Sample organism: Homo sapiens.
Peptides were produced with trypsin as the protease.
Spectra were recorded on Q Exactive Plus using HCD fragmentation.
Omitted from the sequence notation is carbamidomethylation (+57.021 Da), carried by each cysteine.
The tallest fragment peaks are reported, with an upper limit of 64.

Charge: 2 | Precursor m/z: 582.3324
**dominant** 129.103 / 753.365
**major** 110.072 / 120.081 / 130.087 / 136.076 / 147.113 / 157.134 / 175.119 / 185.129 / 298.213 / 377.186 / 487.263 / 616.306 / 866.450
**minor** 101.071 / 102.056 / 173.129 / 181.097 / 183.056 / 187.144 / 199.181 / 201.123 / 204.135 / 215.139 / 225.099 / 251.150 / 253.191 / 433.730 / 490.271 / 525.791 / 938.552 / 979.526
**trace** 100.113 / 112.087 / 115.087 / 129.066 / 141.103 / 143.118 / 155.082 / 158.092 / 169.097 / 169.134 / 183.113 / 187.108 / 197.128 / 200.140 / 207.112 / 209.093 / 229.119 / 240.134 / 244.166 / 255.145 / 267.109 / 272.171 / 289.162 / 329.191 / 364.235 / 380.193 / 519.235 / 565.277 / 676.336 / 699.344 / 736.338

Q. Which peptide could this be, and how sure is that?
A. {"LALLHEGTGPR": "99%"}

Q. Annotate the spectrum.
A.
753.365  y7
185.129  b2
377.186  y7^2+
616.306  y6
110.072  immonium H
487.263  y5
298.213  b3
175.119  y1
866.450  y8
157.134  a2
433.730  y8^2+
979.526  y9
525.791  y10^2+
251.150  internal LH
490.271  y9^2+
102.056  immonium E
267.109  internal HE
272.171  y2
158.092  y1-17
364.235  internal LLH
112.087  immonium R-17
155.082  internal GP
329.191  y3
736.338  y7-17
255.145  y2-17
380.193  internal LHE

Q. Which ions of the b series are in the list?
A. b2 and b3.